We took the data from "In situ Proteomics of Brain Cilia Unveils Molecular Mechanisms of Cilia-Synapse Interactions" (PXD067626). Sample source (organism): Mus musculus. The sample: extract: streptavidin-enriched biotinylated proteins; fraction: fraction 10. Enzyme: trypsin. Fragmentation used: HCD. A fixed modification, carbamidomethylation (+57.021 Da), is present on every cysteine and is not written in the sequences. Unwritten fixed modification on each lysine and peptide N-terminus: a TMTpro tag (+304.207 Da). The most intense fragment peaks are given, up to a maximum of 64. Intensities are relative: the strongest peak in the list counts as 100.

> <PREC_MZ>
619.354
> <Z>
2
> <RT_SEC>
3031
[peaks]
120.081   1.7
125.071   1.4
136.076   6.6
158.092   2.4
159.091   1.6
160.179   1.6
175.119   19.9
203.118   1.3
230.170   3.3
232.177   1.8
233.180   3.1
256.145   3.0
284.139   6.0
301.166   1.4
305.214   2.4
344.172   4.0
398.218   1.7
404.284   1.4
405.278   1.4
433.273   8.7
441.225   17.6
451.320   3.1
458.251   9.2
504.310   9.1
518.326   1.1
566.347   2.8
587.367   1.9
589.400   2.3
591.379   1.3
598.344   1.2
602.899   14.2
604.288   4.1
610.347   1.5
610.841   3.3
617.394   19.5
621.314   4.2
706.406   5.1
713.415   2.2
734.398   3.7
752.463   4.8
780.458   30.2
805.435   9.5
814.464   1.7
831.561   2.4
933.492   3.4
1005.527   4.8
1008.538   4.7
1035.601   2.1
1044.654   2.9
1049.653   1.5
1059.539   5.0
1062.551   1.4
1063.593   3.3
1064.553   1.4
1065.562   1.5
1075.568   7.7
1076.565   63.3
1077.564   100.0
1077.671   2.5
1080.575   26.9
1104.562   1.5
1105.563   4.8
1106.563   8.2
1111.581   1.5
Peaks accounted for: 175.119 (y1 +R); 458.251 (y3 +PW); 621.314 (y4 +Y); 734.398 (y5 +L); 805.435 (y6 +A); 433.273 (b1 +Q); 504.310 (b2 +A); 617.394 (b3 +L); 780.458 (b4 +Y); 1063.593 (b6 +PW); 158.092 (y1-NH3); 344.172 (y2-NH3); 441.225 (y3-NH3); 604.288 (y4-NH3); 405.278 (a1); 589.400 (a3); 752.463 (a4); 1035.601 (a6); 610.347 (prec-H2O 2+); 610.841 (prec-NH3 2+); 136.076 (immonium Y); 159.091 (immonium W); 305.214 (whole tag)
Peptide matches:
1. QALYPWR (firm)
PTMs: only the fixed ones; Calculated mass: 1236.6940 Da; Backbone bonds with an ion: 5 of 6; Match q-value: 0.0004; Species: Mus musculus; Measured neutral mass: 1236.693 Da; Termini: one end was not made by the enzyme